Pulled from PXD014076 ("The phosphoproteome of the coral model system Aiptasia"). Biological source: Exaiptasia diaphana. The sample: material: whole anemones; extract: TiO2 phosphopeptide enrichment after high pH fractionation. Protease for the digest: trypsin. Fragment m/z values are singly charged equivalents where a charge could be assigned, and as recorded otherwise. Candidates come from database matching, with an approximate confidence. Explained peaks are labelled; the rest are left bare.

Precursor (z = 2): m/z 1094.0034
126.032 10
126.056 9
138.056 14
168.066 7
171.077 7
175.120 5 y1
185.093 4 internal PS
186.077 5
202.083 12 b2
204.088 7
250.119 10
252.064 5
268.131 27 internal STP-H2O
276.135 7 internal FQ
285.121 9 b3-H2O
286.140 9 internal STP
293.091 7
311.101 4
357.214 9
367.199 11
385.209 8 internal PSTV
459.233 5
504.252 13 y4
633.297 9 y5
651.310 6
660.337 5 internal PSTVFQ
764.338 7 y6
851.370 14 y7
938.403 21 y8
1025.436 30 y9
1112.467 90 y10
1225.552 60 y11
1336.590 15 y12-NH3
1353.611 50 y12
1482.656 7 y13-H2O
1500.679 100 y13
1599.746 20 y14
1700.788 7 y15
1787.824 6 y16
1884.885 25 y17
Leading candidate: NSTPSTVFQLSSSSMENNTR (very strong, 99%)
Mods: none | Chemical formula: C88H143N27O36S | Monoisotopic mass: 2185.9910 Da | Precursor mass error: +0.6 ppm | Share of listed intensity explained: 83% | Cleavages seen: 16 of 19 | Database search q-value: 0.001 | Stretches of unproven order: N1-S2, N17-T19